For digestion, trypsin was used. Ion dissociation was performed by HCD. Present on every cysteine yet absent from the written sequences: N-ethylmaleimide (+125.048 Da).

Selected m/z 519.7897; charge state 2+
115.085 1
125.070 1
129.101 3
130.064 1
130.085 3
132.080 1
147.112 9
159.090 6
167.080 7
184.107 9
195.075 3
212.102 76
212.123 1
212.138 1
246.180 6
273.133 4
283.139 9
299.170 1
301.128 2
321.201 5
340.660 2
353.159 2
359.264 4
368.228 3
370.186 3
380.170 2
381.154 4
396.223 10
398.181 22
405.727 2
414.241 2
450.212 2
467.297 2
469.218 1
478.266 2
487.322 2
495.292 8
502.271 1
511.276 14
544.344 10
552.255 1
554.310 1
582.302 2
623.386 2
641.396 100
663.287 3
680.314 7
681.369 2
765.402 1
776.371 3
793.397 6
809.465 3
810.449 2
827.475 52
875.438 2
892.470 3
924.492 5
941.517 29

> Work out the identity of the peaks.
y1 +K = 147.112 | y2 +V = 246.180 | y3 +I = 359.264 | y4 +Q = 487.322 | y5 +G = 544.344 | y6 +P = 641.396 | y6(2+) = 321.201 | y7 +W = 827.475 | y7(2+) = 414.241 | y8 +N = 941.517 | b2 +PN = 212.102 | b3 +W = 398.181 | b5 +PG = 552.255 | b6 +Q = 680.314 | b7 +I = 793.397 | b8 +V = 892.470 | y1-H2O = 129.101 | y1-NH3 = 130.085 | y7-NH3 = 810.449 | y7-NH3(2+) = 405.727 | y8-NH3 = 924.492 | b2-NH3 = 195.075 | b3-H2O = 380.170 | b3-NH3 = 381.154 | b6-NH3 = 663.287 | b7-NH3 = 776.371 | b8-NH3 = 875.438 | a2 = 184.107 | a3 = 370.186 | a7 = 765.402 | precursor-NH3(2+) = 511.276 | int NW-CO = 273.133 | int PGQ = 283.139 | int GQI = 299.170 | int NW = 301.128 | int PGQI = 396.223 | int WPGQ = 469.218 | int PGQIV = 495.292 | immonium W = 159.090

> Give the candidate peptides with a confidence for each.
PNWPGQIVK
Chance of being right: 99%

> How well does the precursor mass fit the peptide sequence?
With a calculated m/z of 519.7902, the error comes to -0.9 ppm.

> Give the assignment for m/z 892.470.
The peak at m/z 892.470 is b8: the first 8 residues (PNWPGQIV), charge 1+.

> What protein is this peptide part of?
PWWP domain contaning protein (Rt10032_c04g2104, A0A511KCJ1, Rhodotorula toruloides), residues 34 to 42; it is shared, with other genes numbering 2.

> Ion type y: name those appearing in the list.
y1, y2, y3, y4, y5, y6, y7 and y8.